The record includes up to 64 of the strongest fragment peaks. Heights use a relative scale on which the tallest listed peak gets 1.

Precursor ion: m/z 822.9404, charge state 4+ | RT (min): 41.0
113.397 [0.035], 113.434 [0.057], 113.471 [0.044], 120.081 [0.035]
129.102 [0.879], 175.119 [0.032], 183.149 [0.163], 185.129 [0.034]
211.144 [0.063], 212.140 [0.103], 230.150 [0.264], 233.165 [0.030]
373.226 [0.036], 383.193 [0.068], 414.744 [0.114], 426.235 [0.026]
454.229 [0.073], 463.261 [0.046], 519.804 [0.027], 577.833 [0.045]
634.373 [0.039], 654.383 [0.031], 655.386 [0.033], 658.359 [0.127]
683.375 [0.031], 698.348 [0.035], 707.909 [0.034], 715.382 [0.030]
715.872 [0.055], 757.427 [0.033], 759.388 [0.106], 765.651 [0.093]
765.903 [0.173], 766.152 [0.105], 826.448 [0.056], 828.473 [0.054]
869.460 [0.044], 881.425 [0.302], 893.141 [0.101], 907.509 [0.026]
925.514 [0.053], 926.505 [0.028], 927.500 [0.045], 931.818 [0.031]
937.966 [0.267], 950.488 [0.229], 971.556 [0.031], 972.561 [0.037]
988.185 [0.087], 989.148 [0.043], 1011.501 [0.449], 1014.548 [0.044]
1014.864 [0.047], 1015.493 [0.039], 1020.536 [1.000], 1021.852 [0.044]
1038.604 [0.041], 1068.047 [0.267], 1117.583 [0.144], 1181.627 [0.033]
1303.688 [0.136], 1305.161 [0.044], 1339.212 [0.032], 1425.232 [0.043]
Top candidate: TKPIGDAPFKVIFLDESDALTSDAQNALRR
Probability correct: 99%
Formula: C145H234N40O47; Precursor error: +5.3 ppm; Share of listed intensity explained: 72%; Bonds covered: 16 of 29; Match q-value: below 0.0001; Protein's organism: Methanococcus maripaludis; Neutral mass: 3287.732 Da; Residues whose order the peaks leave open: T1-K2, G5-D6, P8-F9, D15-E16, A19-D23, A24-R29
Fragment annotation: 175.119 [y1], 414.744 [y7²⁺], 658.359 [y12²⁺], 715.872 [y13²⁺], 759.388 [y14²⁺], 881.425 [y16²⁺], 937.966 [y17²⁺], 1011.501 [y18²⁺], 1068.047 [y19²⁺], 1117.583 [y20²⁺], 1181.627 [y21²⁺], 1303.688 [y23²⁺], 869.460 [y23³⁺], 1339.212 [y24²⁺], 893.141 [y24³⁺], 1425.232 [y26²⁺], 950.488 [y26³⁺], 988.185 [y27³⁺], 1020.536 [y28³⁺], 765.651 [y28⁴⁺], 230.150 [b2], 683.375 [b7], 927.500 [b9], 577.833 [b11²⁺], 634.373 [b12²⁺], 707.909 [b13²⁺], 212.140 [b2-H2O], 183.149 [PI-CO internal], 185.129 [AL internal], 211.144 [PI internal], 373.226 [PFK internal], 383.193 [PIGD internal], 454.229 [PIGDA internal], 120.081 [immonium F], 765.903 [y28⁴⁺+i], 766.152 [y28⁴⁺+2i]

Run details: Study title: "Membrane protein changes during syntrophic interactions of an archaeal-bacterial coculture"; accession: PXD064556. The study's record names Nitratidesulfovibrio vulgaris str. Hildenborough and Methanococcus maripaludis S2. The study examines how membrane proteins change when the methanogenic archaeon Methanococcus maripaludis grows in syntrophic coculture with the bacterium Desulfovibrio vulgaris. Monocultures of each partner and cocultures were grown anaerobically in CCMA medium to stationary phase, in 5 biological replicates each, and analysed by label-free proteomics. Conditions of this sample: treatment: monoculture; material: whole cells; medium: CCMA medium, anaerobic, 37 °C; time: stationary phase. Protease used: trypsin. MS/MS on Orbitrap Exploris 480, fragmentation by HCD.